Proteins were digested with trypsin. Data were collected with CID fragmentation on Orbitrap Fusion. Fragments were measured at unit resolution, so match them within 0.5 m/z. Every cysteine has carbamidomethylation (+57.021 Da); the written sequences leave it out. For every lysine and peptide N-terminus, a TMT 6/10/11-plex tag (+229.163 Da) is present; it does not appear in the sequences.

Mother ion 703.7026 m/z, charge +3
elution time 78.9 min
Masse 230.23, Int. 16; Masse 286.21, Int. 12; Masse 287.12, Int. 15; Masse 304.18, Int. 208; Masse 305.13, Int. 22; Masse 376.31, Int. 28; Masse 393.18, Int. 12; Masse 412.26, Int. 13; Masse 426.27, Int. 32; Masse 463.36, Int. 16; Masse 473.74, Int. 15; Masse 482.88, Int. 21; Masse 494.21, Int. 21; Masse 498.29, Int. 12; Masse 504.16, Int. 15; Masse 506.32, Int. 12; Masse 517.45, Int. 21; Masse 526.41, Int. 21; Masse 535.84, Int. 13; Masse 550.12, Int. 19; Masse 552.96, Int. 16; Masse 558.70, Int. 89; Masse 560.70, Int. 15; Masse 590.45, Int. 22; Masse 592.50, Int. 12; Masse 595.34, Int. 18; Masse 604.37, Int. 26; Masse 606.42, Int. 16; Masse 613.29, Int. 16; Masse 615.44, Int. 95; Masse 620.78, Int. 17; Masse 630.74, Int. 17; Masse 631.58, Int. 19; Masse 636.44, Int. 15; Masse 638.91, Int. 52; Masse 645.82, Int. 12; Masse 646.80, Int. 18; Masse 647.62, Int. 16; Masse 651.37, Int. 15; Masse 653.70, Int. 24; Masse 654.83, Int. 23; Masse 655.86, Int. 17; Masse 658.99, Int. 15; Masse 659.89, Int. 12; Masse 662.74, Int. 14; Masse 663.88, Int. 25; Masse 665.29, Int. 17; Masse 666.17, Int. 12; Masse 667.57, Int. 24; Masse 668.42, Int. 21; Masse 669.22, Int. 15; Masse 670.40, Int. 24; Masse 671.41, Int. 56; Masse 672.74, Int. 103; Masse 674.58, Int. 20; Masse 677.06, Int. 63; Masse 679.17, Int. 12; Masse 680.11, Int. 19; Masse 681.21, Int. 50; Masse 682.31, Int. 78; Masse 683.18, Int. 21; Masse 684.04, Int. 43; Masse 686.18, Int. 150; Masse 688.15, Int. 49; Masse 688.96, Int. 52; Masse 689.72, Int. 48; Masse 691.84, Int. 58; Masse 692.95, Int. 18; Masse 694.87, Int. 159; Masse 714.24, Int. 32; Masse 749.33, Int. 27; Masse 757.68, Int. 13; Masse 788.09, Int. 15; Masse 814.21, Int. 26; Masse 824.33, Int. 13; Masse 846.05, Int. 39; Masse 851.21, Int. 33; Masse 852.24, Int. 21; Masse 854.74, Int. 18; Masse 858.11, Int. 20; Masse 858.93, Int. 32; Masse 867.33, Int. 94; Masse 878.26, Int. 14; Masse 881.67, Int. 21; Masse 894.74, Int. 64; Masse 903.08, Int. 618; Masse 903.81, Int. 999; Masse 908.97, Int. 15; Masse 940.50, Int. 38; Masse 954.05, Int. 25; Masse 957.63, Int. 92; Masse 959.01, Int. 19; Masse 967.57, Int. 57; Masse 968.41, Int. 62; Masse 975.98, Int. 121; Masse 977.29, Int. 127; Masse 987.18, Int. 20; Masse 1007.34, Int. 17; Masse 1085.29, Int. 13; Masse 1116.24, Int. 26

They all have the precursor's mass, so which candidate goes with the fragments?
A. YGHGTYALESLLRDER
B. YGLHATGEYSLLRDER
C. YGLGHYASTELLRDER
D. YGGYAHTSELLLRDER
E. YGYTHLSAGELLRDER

Option E, YGYTHLSAGELLRDER. A count of matched b and y ions gives 9 for A, 10 for B, 13 for C, 10 for D and 18 for E.

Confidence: 0.99
Assignments:
* 304.18 = y2
* 558.70 = b13-H2O^3 or b13-NH3^3
* 590.45 = b9^2
* 670.40 = y5-H2O
* 714.24 = b4
* 846.05 = b13^2
* 858.93 = y15^2
* 903.81 = b14^2